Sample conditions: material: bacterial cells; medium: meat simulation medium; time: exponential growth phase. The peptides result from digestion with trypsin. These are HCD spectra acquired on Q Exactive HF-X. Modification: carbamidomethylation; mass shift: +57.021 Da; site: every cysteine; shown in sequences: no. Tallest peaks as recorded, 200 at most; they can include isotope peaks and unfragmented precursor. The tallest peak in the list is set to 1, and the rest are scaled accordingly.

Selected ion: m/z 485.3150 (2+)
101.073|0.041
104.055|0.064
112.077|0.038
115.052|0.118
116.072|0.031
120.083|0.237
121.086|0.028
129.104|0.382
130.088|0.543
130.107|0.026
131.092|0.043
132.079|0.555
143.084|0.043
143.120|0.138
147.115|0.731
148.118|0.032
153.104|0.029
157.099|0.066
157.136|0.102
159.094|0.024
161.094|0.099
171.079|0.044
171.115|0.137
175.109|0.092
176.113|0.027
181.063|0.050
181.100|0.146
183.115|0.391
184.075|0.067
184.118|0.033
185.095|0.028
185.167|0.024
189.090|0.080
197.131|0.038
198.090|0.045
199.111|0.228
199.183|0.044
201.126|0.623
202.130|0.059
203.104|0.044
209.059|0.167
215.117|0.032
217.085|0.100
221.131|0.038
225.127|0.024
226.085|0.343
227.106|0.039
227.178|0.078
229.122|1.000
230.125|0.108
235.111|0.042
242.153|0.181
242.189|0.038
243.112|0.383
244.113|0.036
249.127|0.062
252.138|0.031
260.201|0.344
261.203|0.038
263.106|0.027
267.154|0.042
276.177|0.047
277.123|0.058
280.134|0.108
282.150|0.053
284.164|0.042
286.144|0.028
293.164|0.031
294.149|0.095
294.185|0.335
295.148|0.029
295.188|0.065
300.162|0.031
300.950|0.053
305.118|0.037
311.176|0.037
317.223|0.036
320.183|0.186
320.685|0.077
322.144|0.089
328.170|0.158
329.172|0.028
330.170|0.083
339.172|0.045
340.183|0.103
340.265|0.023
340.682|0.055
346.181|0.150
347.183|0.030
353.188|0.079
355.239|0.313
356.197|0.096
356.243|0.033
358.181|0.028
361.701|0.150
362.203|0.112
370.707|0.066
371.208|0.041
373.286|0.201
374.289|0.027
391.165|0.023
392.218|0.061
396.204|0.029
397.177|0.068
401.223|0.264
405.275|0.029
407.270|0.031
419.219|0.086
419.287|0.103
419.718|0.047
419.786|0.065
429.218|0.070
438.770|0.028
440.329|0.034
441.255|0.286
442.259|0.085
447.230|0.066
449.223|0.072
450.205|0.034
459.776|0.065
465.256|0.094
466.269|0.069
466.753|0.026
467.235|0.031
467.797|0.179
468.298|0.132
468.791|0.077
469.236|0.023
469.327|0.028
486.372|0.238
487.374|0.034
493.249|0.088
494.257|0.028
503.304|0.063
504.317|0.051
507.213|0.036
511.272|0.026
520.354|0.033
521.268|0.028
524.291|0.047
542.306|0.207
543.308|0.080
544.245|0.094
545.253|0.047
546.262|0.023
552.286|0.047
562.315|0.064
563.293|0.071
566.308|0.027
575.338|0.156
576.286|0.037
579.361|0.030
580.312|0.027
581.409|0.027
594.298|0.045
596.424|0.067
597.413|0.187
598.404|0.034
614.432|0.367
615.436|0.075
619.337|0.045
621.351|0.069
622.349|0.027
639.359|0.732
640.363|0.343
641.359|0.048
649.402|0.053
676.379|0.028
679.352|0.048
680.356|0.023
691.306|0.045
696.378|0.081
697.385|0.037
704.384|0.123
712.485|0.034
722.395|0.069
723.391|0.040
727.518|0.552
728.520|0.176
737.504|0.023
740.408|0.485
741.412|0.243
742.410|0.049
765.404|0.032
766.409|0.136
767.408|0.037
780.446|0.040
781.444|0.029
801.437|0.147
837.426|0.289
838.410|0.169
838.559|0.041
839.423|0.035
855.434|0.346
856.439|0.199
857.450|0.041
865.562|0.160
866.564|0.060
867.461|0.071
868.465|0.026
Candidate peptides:
1. NQLQLLIK	0.98
Mods: none | Formula: C44H80N12O12 | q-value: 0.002 | Species: Brochothrix thermosphacta | Measured neutral mass: 968.615 Da | Order taken from the database: N1-Q2, Q4-L5
Peak annotations: 101.07 imm. Q; 129.10 y1-H2O; 130.09 y1-NH3; 130.11 y1-H2O isotope; 131.09 y1-NH3 isotope; 147.12 y1; 148.12 y1 isotope; 215.12 a2; 226.09 b2-NH3; 242.19 y2-H2O; 243.11 b2; 244.11 b2 isotope; 260.20 y2; 261.20 y2 isotope; 339.17 b3-NH3; 340.27 internal LLI; 355.24 internal LQL; 356.20 b3; 356.24 internal LQL isotope; 373.29 y3; 374.29 y3 isotope; 467.24 b4-NH3; 580.31 b5-NH3; 614.43 y5; 615.44 y5 isotope; 727.52 y6; 728.52 y6 isotope; 838.56 y7-NH3
Apparently also in the isolation window: TSMEIFIK [z=2] - 189.09 b2; 407.27 y3; 520.35 y4; 649.40 y5; 780.45 y6